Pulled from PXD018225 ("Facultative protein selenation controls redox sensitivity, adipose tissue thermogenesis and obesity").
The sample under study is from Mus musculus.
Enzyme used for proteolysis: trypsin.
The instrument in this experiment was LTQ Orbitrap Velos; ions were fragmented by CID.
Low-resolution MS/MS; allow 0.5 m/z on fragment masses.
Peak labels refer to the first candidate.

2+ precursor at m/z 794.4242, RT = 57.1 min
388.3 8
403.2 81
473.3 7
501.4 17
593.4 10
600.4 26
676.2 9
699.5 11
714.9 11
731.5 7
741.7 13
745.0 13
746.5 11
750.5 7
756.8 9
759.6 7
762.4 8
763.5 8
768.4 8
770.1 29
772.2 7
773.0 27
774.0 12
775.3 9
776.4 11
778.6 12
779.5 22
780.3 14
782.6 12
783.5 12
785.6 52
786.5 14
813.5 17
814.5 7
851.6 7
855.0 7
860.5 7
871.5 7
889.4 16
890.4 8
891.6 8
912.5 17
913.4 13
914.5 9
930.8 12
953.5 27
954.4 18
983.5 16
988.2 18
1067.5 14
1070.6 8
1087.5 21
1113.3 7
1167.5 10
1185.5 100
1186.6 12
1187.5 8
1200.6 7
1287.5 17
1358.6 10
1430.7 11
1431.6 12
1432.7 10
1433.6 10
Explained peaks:
m/z 403.2: y2
m/z 676.2: y5
m/z 775.3: y6
m/z 889.4: y7
m/z 1087.5: y9
m/z 1200.6: y10
m/z 1287.5: y11
m/z 501.4: b3
m/z 600.4: b4
m/z 699.5: b5
m/z 813.5: b6
m/z 912.5: b7
m/z 983.5: b8
m/z 1070.6: b9
m/z 1185.5: b10
m/z 871.5: y7-H2O
m/z 473.3: a3
m/z 388.3: b2 or y6^2
m/z 785.6: p-H2O^2
m/z 814.5: b6 M+1
m/z 890.4: y7 M+1
m/z 913.4: b7 M+1
m/z 1186.6: b10 M+1
What it could be:
1) [+229.1629]-ASLVVNVASDC[+125.0477]R (confidence 99%)
Modified residues: a TMT 6/10/11-plex tag on the N-terminus and N-ethylmaleimide on C11; Formula: C64[13C]4H115N18[15N]O22S; Theoretical neutral mass: 1586.8289 Da; Precursor mass error: +3.1 ppm; Share of listed intensity explained: 50%; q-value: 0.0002; Source protein: Probable glutathione peroxidase 8 (Gpx8, Q9D7B7); Taxon: Mus musculus; Neutral mass: 1586.834 Da